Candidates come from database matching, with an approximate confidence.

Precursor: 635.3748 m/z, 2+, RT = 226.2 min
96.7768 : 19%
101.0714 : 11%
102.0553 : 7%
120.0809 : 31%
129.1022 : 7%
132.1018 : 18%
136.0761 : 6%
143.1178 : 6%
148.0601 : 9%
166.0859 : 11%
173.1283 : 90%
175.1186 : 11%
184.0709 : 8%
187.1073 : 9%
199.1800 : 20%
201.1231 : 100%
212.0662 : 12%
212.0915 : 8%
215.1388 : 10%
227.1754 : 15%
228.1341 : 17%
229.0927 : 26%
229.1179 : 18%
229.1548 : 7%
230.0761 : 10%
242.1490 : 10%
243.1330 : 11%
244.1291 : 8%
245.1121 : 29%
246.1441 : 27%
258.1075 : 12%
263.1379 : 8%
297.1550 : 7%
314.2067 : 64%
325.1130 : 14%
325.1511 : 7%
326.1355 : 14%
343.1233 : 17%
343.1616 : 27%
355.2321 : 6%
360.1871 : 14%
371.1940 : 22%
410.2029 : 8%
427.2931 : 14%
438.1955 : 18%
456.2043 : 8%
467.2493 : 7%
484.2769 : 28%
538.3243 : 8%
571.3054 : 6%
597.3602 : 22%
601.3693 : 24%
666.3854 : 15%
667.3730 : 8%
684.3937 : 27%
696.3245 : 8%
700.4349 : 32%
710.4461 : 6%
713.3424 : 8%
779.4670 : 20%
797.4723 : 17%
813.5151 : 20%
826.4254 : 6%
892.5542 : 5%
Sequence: TVLIQELINNI - 0.99
Molecular formula: C57H100N14O18 | Theoretical neutral mass: 1268.7340 Da | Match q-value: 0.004 | Peptide ends: one end was not made by the enzyme | Residues whose order the peaks leave open: T1-V2, Q5-E6
Fragment annotation: y1 at 132.1018; y2 at 246.1441; y3 at 360.1871; b2 at 201.1231; b3 at 314.2067; b4 at 427.2931; b6 at 684.3937; b7 at 797.4723; y2-H2O at 228.1341; y2-NH3 at 229.1179; y3-NH3 at 343.1616; y7-NH3 at 826.4254; b5-NH3 at 538.3243; b6-H2O at 666.3854; b7-H2O at 779.4670; b8-H2O at 892.5542; a2 at 173.1283; int LI-CO at 199.1800; int EL-CO at 215.1388; int LI at 227.1754; int NN at 229.0927; int IQ at 242.1490; int EL at 243.1330; int QE at 258.1075; int LIQ at 355.2321; int IQE at 371.1940; int LIQE at 484.2769; Q immonium at 101.0714; E immonium at 102.0553

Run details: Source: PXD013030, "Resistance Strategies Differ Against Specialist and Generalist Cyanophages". Sample details: organism: Synechococcus; treatment: cyanophage infection. The peptides come from proteins digested with trypsin. Instrument = Q Exactive; fragmentation = HCD.